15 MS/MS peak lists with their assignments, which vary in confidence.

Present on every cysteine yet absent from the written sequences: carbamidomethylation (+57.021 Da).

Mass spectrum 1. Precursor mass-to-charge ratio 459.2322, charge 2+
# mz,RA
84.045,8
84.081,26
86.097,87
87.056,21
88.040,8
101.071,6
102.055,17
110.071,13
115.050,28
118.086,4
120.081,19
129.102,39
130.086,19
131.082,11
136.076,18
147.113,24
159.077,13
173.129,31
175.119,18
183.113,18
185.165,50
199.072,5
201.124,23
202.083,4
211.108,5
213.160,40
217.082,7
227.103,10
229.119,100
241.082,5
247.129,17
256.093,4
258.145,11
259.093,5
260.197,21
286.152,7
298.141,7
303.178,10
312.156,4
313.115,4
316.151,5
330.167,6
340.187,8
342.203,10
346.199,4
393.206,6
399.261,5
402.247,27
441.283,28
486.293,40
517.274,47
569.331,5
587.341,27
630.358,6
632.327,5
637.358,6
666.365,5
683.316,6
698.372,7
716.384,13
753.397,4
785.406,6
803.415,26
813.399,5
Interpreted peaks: 84.045 -> imm E-H2O, 84.081 -> imm K-NH3, 86.097 -> imm L/I, 102.055 -> imm E, 129.102 -> y(1)-H2O, 130.086 -> y(1)-NH3, 147.113 -> y(1), 260.197 -> y(2), 340.187 -> int(PEL), 393.206 -> y(7)-H2O^2, 486.293 -> y(4), 569.331 -> y(5)-H2O, 587.341 -> y(5), 698.372 -> y(6)-H2O, 716.384 -> y(6), 785.406 -> y(7)-H2O, 803.415 -> y(7)
First choice: [Acetyl]-ASETPELK with an M+1 precursor
Certainty: 0.90
Other contenders: none in contention
Molecular formula: C39H65N9O16 | Residues the ladder does not order: P5-E6

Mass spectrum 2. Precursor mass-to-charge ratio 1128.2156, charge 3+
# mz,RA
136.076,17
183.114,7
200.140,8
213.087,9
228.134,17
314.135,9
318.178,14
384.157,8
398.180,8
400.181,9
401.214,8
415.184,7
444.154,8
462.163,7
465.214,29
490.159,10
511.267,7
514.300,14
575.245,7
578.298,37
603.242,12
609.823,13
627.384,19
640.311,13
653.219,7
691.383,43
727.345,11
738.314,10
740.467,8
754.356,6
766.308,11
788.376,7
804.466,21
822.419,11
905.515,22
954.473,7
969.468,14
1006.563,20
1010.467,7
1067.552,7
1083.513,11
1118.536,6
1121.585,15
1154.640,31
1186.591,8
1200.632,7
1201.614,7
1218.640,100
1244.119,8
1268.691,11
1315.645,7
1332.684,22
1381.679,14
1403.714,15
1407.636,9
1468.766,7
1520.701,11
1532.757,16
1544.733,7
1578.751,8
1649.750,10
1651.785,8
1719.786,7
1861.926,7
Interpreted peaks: 136.076 -> imm Y, 200.140 -> a(2), 213.087 -> int(PD), 228.134 -> b(2), 314.135 -> int(PDT), 318.178 -> y(3), 384.157 -> int(GYY), 398.180 -> int(PYH), 400.181 -> b(4), 401.214 -> y(4)-CH4SO, 415.184 -> int(PDTT), 465.214 -> y(4), 511.267 -> int(PYHI), 514.300 -> y(5)-CH4SO, 578.298 -> y(5), 603.242 -> b(6)-NH3, 609.823 -> y(11)^2, 627.384 -> y(6)-CH4SO, 640.311 -> int(PYHIE), 691.383 -> y(6), 727.345 -> int(PYHIES), 740.467 -> y(7)-CH4SO, 766.308 -> b(7)-NH3, 804.466 -> y(7), 905.515 -> y(8), 1006.563 -> y(9), 1010.467 -> b(9), 1121.585 -> y(10), 1154.640 -> y(11)-CH4SO, 1186.591 -> y(21)^2, 1200.632 -> y(11)-H2O, 1201.614 -> y(11)-NH3, 1218.640 -> y(11), 1268.691 -> y(12)-CH4SO, 1315.645 -> y(12)-NH3, 1332.684 -> y(12), 1381.679 -> y(24)^2, 1403.714 -> y(13), 1407.636 -> b(12), 1468.766 -> y(14)-CH4SO, 1520.701 -> b(13), 1532.757 -> y(14), 1649.750 -> b(14), 1719.786 -> b(15)-NH3, 1861.926 -> y(17)
First choice: LNGDGYYLNPYHIESIEANPDTTILLM[Oxidation]NGK with an M+1 precursor
Certainty: 0.99
Other contenders: none in contention
Molecular formula: C150H229N37O50S | Residues the ladder does not order: L1-N2, G3-D4, G5-Y6, Y7-N9, P10-H12, S15-I16, N28-K30

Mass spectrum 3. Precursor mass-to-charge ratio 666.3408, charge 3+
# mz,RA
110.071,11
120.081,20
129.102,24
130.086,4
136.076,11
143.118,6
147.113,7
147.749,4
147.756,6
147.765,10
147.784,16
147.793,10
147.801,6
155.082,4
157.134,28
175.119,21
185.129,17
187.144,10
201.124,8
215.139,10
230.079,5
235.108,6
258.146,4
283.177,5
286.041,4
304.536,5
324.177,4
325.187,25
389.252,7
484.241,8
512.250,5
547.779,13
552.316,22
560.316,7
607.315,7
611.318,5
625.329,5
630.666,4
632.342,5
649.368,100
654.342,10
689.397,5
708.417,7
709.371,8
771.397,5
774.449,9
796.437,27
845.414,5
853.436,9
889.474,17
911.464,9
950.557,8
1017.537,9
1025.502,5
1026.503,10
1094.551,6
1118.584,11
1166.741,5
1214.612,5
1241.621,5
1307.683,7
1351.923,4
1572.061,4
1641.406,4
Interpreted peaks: 120.081 -> imm F, 136.076 -> imm Y, 175.119 -> y(1), 283.177 -> int(PGK), 325.187 -> y(5)^2, 389.252 -> y(3), 512.250 -> int(PGKND), 552.316 -> y(4), 625.329 -> b(6)-CH4SO, 632.342 -> y(5)-NH3, 649.368 -> y(5), 654.342 -> y(11)^2, 796.437 -> y(6), 911.464 -> y(7), 1025.502 -> y(8), 1026.503 -> y(8)+i, 1307.683 -> y(11)
First choice: [Acetyl]-ALESM[Oxidation]VPGKNDFPYTIR with an M+1 precursor
Certainty: 0.90
Other contenders: none in contention
Molecular formula: C89H138N22O28S | Residues the ladder does not order: A1-V6, P7-K9, T15-I16

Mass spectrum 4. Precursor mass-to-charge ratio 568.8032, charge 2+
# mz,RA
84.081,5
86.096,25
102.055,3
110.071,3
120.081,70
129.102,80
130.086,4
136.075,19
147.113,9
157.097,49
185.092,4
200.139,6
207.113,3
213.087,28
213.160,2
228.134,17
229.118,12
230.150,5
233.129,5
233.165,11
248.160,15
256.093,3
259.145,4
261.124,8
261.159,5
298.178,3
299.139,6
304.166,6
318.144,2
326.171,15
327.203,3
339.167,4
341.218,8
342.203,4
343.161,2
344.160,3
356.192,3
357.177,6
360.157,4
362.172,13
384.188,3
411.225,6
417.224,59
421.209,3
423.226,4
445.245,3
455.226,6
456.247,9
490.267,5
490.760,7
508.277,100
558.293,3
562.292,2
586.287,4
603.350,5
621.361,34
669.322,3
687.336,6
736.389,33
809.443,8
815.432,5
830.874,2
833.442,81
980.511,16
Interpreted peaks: 84.081 -> imm K-NH3, 86.096 -> imm L/I, 120.081 -> imm F, 129.102 -> y(1)-H2O, 130.086 -> y(1)-NH3, 136.075 -> imm Y, 147.113 -> y(1), 185.092 -> int(PD-CO), 213.087 -> int(PD), 229.118 -> int(DI), 230.150 -> y(2)-H2O, 233.129 -> int(PY-CO), 248.160 -> y(2), 261.124 -> int(PY), 326.171 -> int(PDI), 344.160 -> int(PYT-H2O), 360.157 -> int(FPD), 362.172 -> int(PYT), 411.225 -> y(3), 417.224 -> y(7)^2, 423.226 -> int(PDIP), 490.267 -> y(4)-H2O, 490.760 -> y(8)^2, 508.277 -> y(4), 586.287 -> int(PDIPY), 603.350 -> y(5)-H2O, 621.361 -> y(5), 687.336 -> int(PDIPYT), 736.389 -> y(6), 815.432 -> y(7)-H2O, 833.442 -> y(7), 980.511 -> y(8)
First choice: [Acetyl]-IFPDIPYTK with an M+1 precursor
Certainty: 0.90
Other contenders: none in contention
Molecular formula: C56H82N10O15 | Residues the ladder does not order: none

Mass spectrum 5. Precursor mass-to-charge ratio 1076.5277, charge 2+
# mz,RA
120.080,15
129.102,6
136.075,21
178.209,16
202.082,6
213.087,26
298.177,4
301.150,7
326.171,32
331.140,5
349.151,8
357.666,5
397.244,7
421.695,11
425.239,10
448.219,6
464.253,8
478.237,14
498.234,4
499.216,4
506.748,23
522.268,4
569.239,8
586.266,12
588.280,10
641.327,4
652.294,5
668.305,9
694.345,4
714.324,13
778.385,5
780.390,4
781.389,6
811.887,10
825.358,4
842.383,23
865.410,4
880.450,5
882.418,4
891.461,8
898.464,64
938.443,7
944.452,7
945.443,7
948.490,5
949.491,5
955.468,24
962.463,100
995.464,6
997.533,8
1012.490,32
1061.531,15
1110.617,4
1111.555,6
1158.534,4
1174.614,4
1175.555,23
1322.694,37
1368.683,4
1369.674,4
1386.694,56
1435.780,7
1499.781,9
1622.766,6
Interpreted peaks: none
First choice: unassigned

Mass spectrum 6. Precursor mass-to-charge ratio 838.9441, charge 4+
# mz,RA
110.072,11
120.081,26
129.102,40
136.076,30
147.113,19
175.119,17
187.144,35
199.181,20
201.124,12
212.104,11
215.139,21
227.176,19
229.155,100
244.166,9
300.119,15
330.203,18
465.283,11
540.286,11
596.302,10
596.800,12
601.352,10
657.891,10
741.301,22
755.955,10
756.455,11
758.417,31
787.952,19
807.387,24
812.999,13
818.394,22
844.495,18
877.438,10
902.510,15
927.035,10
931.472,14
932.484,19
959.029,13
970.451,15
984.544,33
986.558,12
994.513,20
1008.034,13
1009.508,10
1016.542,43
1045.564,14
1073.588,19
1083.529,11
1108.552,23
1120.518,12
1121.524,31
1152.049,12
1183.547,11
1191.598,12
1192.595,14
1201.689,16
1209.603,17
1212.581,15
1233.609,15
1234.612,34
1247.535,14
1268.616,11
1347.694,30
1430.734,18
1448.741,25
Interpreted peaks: none
First choice: no confident match

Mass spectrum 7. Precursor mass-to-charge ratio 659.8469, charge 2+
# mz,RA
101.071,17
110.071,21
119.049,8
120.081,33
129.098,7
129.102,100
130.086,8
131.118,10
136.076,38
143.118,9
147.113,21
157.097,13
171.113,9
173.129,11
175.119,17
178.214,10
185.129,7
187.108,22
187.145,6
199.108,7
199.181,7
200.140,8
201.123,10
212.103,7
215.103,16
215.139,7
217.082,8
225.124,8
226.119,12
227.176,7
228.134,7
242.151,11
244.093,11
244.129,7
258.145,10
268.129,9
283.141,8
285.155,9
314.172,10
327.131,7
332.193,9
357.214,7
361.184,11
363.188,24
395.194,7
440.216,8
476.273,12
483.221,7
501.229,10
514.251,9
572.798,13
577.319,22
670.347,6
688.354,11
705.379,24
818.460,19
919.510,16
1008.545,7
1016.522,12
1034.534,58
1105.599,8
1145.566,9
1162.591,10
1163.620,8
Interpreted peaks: 101.071 -> imm Q, 129.102 -> y(1)-H2O, 130.086 -> y(1)-NH3, 147.113 -> y(1), 258.145 -> y(2)-H2O, 363.188 -> y(3), 476.273 -> y(4), 572.798 -> y(10)-H2O^2, 577.319 -> y(5), 688.354 -> y(6)-NH3, 705.379 -> y(6), 818.460 -> y(7), 919.510 -> y(8), 1016.522 -> y(9)-H2O, 1034.534 -> y(9), 1145.566 -> y(10)-NH3, 1162.591 -> y(10)
First choice: [Acetyl]-IQDTLQTLSEK with an M+1 precursor
Certainty: 0.85
Other contenders: none in contention
Molecular formula: C56H96N14O22 | Residues the ladder does not order: S9-E10

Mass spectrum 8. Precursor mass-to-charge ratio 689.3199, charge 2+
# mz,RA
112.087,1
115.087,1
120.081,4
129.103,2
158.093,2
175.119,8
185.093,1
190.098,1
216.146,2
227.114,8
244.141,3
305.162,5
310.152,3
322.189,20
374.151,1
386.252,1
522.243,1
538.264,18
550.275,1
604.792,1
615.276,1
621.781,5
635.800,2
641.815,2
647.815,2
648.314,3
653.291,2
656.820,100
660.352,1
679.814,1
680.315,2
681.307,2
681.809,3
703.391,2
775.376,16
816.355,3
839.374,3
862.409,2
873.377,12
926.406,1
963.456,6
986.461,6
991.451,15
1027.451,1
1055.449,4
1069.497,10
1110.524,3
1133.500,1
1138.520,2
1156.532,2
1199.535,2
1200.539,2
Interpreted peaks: 112.087 -> imm R-NH3, 120.081 -> imm F, 158.093 -> y(1)-NH3, 175.119 -> y(1), 216.146 -> a(2), 227.114 -> b(2)-NH3, 244.141 -> b(2), 305.162 -> y(2)-NH3, 322.189 -> y(2), 374.151 -> b(3)-NH3, 538.264 -> y(4), 653.291 -> y(5), 656.820 -> precursor-CH4SO^2, 660.352 -> b(6)-CH4SO, 679.814 -> precursor-H2O^2, 680.315 -> precursor-H2O^2+i, 775.376 -> b(7)-CH4SO, 816.355 -> y(6), 839.374 -> b(7), 862.409 -> b(8)-CH4SO, 873.377 -> y(7), 926.406 -> b(8), 986.461 -> y(8), 991.451 -> b(9)-CH4SO, 1027.451 -> a(9), 1055.449 -> b(9), 1069.497 -> y(9)-CH4SO, 1133.500 -> y(9), 1138.520 -> b(10)-CH4SO
First choice: SRM[Oxidation]LGYDSEFR with an M+1 precursor
Certainty: 0.99
Other contenders: none in contention
Molecular formula: C58H89N17O20S | Residues the ladder does not order: S1-R2

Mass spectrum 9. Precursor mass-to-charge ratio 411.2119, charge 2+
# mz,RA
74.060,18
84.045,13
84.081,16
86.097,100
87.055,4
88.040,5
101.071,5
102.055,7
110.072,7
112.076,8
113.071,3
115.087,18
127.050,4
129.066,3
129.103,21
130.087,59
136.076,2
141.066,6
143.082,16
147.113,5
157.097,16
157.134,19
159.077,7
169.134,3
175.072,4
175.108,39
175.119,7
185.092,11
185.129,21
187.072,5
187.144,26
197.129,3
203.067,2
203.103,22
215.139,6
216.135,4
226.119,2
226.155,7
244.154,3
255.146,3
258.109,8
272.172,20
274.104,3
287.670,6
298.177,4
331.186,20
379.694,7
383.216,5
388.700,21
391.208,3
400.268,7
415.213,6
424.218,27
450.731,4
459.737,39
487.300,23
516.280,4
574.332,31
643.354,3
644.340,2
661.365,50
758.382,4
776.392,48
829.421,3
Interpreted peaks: 84.081 -> imm K-NH3, 88.040 -> imm D, 175.119 -> y(1), 244.154 -> y(4)^2, 255.146 -> y(2)-NH3, 272.172 -> y(2), 287.670 -> y(5)^2, 331.186 -> y(6)^2, 400.268 -> y(3), 487.300 -> y(4), 574.332 -> y(5), 643.354 -> y(6)-H2O, 644.340 -> y(6)-NH3, 661.365 -> y(6)
First choice: [Acetyl]-DSSSKPR with an M+3 precursor
Certainty: 0.90
Other contenders: none in contention
Molecular formula: C32H55N11O14 | Residues the ladder does not order: none

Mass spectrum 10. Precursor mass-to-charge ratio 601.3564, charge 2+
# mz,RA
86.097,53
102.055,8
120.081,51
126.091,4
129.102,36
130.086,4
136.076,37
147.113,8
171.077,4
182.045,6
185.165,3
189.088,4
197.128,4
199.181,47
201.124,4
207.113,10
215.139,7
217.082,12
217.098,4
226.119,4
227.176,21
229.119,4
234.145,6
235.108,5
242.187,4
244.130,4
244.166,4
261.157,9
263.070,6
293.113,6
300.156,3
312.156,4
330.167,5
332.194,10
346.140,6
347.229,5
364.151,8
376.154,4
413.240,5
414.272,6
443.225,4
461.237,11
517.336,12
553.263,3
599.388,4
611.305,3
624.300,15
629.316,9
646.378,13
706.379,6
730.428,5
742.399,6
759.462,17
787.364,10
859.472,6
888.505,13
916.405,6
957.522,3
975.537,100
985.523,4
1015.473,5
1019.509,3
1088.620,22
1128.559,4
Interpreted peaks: 86.097 -> imm L/I, 129.102 -> y(1)-H2O, 130.086 -> y(1)-NH3, 147.113 -> y(1), 201.124 -> b(2), 244.130 -> y(2)-NH3, 261.157 -> y(2), 332.194 -> y(3), 1088.620 -> y(10)
First choice: ISLKSN[Deamidated]ILANK
Certainty: 0.90
Other contenders: none in contention
Molecular formula: C53H96N14O17 | Residues the ladder does not order: L3-L8

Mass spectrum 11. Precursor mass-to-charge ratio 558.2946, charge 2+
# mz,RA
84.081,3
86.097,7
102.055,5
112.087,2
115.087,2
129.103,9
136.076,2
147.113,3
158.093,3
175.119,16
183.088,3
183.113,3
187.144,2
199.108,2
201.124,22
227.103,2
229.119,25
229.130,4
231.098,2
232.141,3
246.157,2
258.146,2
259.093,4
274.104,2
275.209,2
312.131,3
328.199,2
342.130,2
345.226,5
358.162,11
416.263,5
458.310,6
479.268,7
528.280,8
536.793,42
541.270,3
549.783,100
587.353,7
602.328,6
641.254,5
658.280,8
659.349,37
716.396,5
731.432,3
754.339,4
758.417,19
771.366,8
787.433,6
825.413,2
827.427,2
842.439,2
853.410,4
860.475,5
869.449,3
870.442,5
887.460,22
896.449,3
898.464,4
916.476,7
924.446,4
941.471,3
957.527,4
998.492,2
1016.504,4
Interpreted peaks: 86.097 -> imm L/I, 102.055 -> imm E, 112.087 -> imm R-NH3, 158.093 -> y(1)-NH3, 175.119 -> y(1), 229.130 -> y(2)-NH3, 246.157 -> y(2), 328.199 -> y(3)-NH3, 345.226 -> y(3), 458.310 -> y(4), 587.353 -> y(5), 716.396 -> y(6), 787.433 -> y(7), 898.464 -> y(8)-H2O, 916.476 -> y(8)
First choice: [Acetyl]-REAEEIVAR with an M+1 precursor
Certainty: 0.99
Other contenders: none in contention
Molecular formula: C46H79N15O17 | Residues the ladder does not order: none

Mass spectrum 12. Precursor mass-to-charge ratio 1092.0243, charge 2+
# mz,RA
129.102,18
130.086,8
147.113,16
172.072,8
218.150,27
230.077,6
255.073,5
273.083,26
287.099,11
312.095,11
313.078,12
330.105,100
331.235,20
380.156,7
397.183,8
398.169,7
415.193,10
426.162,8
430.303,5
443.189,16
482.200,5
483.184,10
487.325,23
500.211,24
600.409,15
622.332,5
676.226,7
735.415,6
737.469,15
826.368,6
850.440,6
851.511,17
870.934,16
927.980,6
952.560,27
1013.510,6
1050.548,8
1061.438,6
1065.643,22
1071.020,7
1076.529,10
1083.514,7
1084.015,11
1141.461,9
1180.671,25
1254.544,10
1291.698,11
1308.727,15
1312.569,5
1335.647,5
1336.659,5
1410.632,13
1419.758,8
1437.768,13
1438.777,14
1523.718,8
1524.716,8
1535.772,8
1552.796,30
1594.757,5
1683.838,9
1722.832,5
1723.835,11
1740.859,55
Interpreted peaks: 129.102 -> y(1)-H2O, 130.086 -> y(1)-NH3, 147.113 -> y(1), 218.150 -> y(2), 331.235 -> y(3), 430.303 -> y(4), 487.325 -> y(5), 600.409 -> y(6), 737.469 -> y(7), 851.511 -> y(8), 870.934 -> y(16)^2, 952.560 -> y(9), 1013.510 -> y(19)^2, 1065.643 -> y(10), 1083.514 -> precursor-NH3^2, 1084.015 -> precursor-NH3^2+i, 1180.671 -> y(11), 1291.698 -> y(12)-NH3, 1308.727 -> y(12), 1419.758 -> y(13)-H2O, 1437.768 -> y(13), 1438.777 -> y(13)+i, 1535.772 -> y(14)-NH3, 1552.796 -> y(14), 1683.838 -> y(15), 1723.835 -> y(16)-NH3, 1740.859 -> y(16)
First choice: [Acetyl]-DN[Deamidated]GIGMDEQDLTNHLGVIAK
Certainty: 0.99
Other contenders: none in contention
Molecular formula: C91H147N25O35S | Residues the ladder does not order: N2-I4

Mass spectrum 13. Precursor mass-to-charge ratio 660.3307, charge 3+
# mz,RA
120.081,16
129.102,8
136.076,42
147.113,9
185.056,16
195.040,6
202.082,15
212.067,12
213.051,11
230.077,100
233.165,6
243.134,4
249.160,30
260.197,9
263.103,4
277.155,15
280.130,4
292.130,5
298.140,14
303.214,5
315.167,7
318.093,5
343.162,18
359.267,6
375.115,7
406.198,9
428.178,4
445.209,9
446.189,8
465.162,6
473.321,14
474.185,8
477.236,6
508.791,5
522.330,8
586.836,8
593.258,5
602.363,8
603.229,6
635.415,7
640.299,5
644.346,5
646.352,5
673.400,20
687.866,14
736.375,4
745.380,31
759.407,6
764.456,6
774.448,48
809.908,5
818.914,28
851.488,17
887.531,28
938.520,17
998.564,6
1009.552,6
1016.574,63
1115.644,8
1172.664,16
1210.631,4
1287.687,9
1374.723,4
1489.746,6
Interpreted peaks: none
First choice: no peptide assigned

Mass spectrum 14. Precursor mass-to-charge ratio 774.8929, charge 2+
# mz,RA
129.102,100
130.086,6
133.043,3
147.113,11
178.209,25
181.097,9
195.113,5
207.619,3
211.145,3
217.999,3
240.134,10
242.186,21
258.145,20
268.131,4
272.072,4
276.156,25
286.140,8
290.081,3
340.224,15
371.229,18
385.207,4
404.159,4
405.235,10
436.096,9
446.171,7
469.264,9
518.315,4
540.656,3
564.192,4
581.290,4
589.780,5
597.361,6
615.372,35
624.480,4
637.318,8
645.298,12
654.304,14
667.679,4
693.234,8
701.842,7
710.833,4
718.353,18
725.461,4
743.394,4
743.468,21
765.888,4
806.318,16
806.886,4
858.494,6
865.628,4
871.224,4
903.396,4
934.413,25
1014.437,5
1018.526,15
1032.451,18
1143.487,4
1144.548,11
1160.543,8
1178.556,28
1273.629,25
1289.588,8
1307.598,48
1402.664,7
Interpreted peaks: none
First choice: no peptide assigned

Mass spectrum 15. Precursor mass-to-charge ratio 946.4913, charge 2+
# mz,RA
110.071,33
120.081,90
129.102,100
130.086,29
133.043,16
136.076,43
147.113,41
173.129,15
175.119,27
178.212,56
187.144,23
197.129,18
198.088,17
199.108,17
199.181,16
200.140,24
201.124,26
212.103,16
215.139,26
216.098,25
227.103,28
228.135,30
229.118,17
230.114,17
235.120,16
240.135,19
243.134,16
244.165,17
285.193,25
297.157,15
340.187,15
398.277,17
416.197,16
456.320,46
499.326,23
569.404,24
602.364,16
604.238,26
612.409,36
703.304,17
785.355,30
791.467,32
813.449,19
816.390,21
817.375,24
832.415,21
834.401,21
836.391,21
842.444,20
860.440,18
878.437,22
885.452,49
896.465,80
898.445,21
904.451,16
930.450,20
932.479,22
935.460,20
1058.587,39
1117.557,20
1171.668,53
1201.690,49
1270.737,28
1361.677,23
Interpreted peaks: none
First choice: unidentified

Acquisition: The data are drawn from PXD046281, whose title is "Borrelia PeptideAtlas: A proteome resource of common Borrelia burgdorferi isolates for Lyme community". Species of origin: Borreliella burgdorferi. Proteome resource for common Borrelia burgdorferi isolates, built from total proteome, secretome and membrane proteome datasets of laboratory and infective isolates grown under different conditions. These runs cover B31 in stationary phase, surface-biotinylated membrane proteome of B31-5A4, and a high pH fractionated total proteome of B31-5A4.